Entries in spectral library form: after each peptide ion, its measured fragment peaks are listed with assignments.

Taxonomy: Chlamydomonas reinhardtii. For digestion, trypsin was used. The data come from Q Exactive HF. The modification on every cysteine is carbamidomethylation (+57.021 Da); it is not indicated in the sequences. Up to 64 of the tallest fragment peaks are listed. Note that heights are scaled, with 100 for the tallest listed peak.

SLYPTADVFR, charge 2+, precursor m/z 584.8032
110.072 | 2
120.081 | 7 = Imm-F
136.076 | 14 = Imm-Y
143.118 | 1
147.113 | 3
159.092 | 2
172.072 | 1
173.128 | 5 = a2
175.119 | 7 = y1
183.149 | 1
185.165 | 3
190.830 | 1
201.124 | 6 = b2
204.136 | 2
207.113 | 3
210.728 | 3
215.137 | 2
226.118 | 2
235.108 | 3
249.124 | 4
249.159 | 2
251.152 | 2
262.699 | 2
272.172 | 5
318.989 | 3
341.219 | 2
345.157 | 3
369.249 | 1
385.259 | 3
403.214 | 7 = y7++
416.229 | 4
467.282 | 3
470.235 | 5
500.283 | 10
527.263 | 8
530.265 | 11
536.286 | 6 = y4
541.255 | 8
544.335 | 8
607.315 | 8 = y5
670.376 | 9
708.370 | 25 = y6
754.627 | 10
757.335 | 18
780.407 | 18
788.385 | 13
805.420 | 100 = y7
845.684 | 12
894.476 | 27
1021.413 | 16
Conf.: 0.99

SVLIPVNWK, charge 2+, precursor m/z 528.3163
112.087 | 1
120.081 | 11
129.102 | 5 = y1-H2O
136.075 | 5
147.113 | 5 = y1
159.113 | 8 = a2
169.097 | 2 = b2-H2O
171.114 | 2
173.129 | 3
175.119 | 6
185.165 | 2
187.107 | 9 = b2
219.137 | 2
236.144 | 2
244.166 | 4
259.166 | 2
285.228 | 1
288.203 | 35
288.259 | 1
294.181 | 7
300.192 | 6 = b3
311.172 | 9 = PVN internal
313.260 | 2
333.193 | 5 = y2
397.354 | 3
447.235 | 10 = y3
462.272 | 16
469.253 | 8
556.286 | 8
605.321 | 10
612.989 | 9
643.360 | 68 = y5
663.172 | 5
686.281 | 11
696.402 | 15
729.429 | 18
768.390 | 100
842.500 | 16
978.959 | 20
Conf.: 0.99

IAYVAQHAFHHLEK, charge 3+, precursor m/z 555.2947
110.071 | 11 = Imm-H
129.102 | 28 = y1-H2O
136.075 | 24 = Imm-Y
147.113 | 11 = y1
157.133 | 12 = a2
175.119 | 11
226.118 | 10
287.143 | 16
384.224 | 40
439.748 | 12
448.222 | 100
473.730 | 15
508.279 | 11 = y4-H2O
524.798 | 12
526.297 | 30 = y4
531.291 | 20
546.271 | 11
565.305 | 11
581.778 | 10
588.339 | 10
591.310 | 28
595.290 | 59
620.312 | 13
624.350 | 23
630.286 | 15
638.303 | 13
642.324 | 30
653.368 | 50
656.329 | 13
659.348 | 26
663.354 | 18 = y5
667.391 | 80
670.329 | 23
692.350 | 17
706.325 | 35
717.374 | 11
728.394 | 13
730.380 | 60
735.350 | 16
737.440 | 24
767.449 | 26
769.424 | 18
794.379 | 37
801.415 | 15
810.425 | 38 = y6
865.474 | 34
872.417 | 16
880.455 | 73
888.449 | 23
895.511 | 51
897.381 | 23
945.474 | 63
954.452 | 36
985.455 | 10
994.544 | 23
1009.472 | 33
1018.521 | 82 = y8
1112.603 | 19
1123.521 | 13
1217.608 | 42
1217.612 | 50 = y10
1479.757 | 56 = y12
1550.779 | 52 = y13
1667.836 | 30
Conf.: 0.99